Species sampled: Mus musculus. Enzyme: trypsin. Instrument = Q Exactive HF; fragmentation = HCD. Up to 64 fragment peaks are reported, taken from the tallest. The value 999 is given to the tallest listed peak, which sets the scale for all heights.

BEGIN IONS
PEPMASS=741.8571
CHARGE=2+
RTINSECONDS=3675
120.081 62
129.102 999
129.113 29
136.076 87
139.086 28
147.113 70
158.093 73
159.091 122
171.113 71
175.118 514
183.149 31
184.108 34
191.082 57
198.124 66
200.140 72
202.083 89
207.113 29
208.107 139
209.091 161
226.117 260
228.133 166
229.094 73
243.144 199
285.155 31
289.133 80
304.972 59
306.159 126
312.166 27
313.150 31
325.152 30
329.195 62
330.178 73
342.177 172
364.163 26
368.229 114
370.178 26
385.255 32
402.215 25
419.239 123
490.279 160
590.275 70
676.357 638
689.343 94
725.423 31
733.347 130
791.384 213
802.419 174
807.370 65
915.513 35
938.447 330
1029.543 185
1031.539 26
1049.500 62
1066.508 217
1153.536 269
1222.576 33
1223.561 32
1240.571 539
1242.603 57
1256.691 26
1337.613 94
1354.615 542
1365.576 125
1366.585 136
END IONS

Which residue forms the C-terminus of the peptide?
Arginine, written R.

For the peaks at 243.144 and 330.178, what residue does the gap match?
Gap 87.034: serine (S), residue mass 87.032.

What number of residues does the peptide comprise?
The peptide has 12 residues.

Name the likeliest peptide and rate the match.
KNSSQFDWALMR (confident, 99%)

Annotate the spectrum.
imm. F 120.08, imm. R 129.11, y1-NH3 158.09, imm. W 159.09, y1 175.12, internal-NS 202.08, b2-NH3 226.12, b2 243.14, y2-NH3 289.13, y2 306.16, b3-H2O 312.17, b3-NH3 313.15, b3 330.18, y3-NH3 402.22, y3 419.24, y4 490.28, y5 676.36, precursor-NH3^2 733.35, y6 791.38, y7 938.45, y8 1066.51, y9 1153.54, y10 1240.57, y11 1354.62

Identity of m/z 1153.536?
m/z 1153.536, ion y9, the last 9 residues (SQFDWALMR), charge 1+.

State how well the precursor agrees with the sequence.
m/z (calc) = 741.8615; error = -6.0 ppm.